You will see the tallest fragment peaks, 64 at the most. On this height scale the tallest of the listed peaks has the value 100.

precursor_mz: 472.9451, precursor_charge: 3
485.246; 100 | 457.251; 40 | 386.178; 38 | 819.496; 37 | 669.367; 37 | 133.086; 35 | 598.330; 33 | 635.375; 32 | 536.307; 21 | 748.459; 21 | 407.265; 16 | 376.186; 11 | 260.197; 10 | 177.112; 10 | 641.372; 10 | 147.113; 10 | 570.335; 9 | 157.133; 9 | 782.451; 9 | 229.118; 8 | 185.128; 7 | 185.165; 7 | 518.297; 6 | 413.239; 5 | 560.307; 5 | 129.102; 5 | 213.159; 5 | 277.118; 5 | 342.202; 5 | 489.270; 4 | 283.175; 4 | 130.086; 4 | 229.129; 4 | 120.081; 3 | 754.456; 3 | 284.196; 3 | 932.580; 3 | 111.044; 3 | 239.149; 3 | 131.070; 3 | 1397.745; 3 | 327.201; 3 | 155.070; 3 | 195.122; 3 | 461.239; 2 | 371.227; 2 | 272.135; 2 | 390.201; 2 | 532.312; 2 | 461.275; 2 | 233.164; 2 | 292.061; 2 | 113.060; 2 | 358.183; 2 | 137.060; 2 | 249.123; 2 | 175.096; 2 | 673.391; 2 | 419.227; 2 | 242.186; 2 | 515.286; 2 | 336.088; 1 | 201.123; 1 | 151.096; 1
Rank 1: RDNVLALVEFLK (confident)
Modifications: none
Molecular formula: C65H109N17O18
From protein: Photosystem II extrinsic protein V (psbV, Q55013)
Position in protein: 91-102
Species: Synechocystis sp.
Observed mass: 1415.813 Da
Order not fixed by the main ion series: R1-D2
Ion assignments:
| m/z | ion |
|---|---|
| 147.113 | y1 |
| 260.197 | y2 |
| 407.265 | y3 |
| 536.307 | y4 |
| 635.375 | y5 |
| 748.459 | y6 |
| 819.496 | y7 |
| 932.580 | y8 |
| 272.135 | b2 |
| 386.178 | b3 |
| 485.246 | b4 |
| 598.330 | b5 |
| 669.367 | b6 |
| 782.451 | b7 |
| 129.102 | y1-H2O |
| 130.086 | y1-NH3 |
| 242.186 | y2-H2O |
| 518.297 | y4-H2O |
| 358.183 | a3 |
| 457.251 | a4 |
| 570.335 | a5 |
| 641.372 | a6 |
| 754.456 | a7 |
| 157.133 | int(LA-CO) |
| 185.128 | int(LA) |
| 185.165 | int(VL-CO) |
| 201.123 | int(VE-CO) |
| 213.159 | int(VL) |
| 229.118 | int(VE) |
| 249.123 | int(EF-CO) |
| 277.118 | int(EF) |
| 284.196 | int(VLA) |
| 327.201 | int(NVL) |
| 342.202 | int(LVE) |
| 376.186 | int(VEF) |
| 390.201 | int(EFL) |
| 413.239 | int(ALVE) |
| 489.270 | int(LVEF) |
| 120.081 | immonium F |

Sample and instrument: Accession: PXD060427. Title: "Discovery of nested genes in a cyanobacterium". Sample origin: Synechocystis sp. PCC 6803. The study combined ribosome profiling and deep proteomics to identify nested genes in the cyanobacterium Synechocystis sp. PCC 6803. FLAG-tagged proteins, including nested-gene products and their host-gene products, with sfGFP-FLAG as control, were expressed from a rhamnose-inducible plasmid and subjected to anti-FLAG co-immunoprecipitation in triplicate. High-density culture, rhamnose induction 24 h, bead lysis, DDM solubilisation, anti-FLAG M2 co-IP, FLAG peptide elution; Lys-C/trypsin digestion, StageTip cleanup; EASY-nLC 1200 C18 36 min gradient, Q Exactive HF DDA top7 HCD. Sample conditions: strain: PCC 6803 wild type; material: cells; genotype: wild type carrying rhamnose-inducible FLAG-tagged protein plasmid; medium: CD medium, high-density cultivation; time: 24 h after rhamnose induction; extract: anti-FLAG co-immunoprecipitation eluate. Peptides were produced with trypsin as the protease. MS instrument: Q Exactive HF. Processing: isotope clusters collapsed and converted to charge 1; other peaks left as measured.